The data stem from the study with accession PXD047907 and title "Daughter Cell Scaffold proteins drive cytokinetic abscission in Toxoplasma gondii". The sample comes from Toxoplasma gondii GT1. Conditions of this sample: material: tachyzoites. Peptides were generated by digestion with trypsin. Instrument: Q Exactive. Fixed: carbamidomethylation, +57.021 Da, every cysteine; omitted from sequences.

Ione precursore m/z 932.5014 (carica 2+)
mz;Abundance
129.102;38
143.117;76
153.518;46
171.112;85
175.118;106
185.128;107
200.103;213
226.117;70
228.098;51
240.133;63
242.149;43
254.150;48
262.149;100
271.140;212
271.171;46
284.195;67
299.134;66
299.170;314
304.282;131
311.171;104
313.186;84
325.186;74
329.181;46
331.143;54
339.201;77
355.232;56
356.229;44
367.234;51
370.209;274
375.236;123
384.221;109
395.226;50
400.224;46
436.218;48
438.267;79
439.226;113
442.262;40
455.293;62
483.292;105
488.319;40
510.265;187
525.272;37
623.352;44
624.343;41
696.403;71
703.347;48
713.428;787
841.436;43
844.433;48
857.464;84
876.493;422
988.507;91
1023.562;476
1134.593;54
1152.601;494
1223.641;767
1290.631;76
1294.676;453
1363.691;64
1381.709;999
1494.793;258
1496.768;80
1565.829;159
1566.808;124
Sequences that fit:
- VAQALSAAEFYPQILSR, probability 99%
Modified residues: none
Formula: C85H134N22O25
Calculated monoisotopic mass: 1862.9890 Da
Backbone bonds with an ion: 14 of 16
Protein: aspartyl aminopeptidase (TGGT1_297970, S7UJV5)
Residues whose order the peaks leave open: V1-A2, P12-Q13
Fragment assignments: 1381.71 y12, 713.43 y6, 1223.64 y10, 1152.60 y9, 1023.56 y8, 1294.68 y11, 876.49 y7, 299.17 b3, 370.21 b4, 1494.79 y13, 200.10 internal AQ, 271.14 internal AQA, 1565.83 y14, 375.24 y3, 384.22 internal AQAL, 185.13 internal AL, 175.12 y1, 483.29 b5, 262.15 y2, 988.51 b10, 171.11 b2, 313.19 internal QAL, 339.20 internal PQI, 143.12 a2, 696.40 y6-NH3, 226.12 internal PQ, 1363.69 y12-H2O, 355.23 internal QIL, 1134.59 y9-H2O, 623.35 b7-H2O, 841.44 b9, 242.15 internal QI, 488.32 y4, 442.26 internal QILS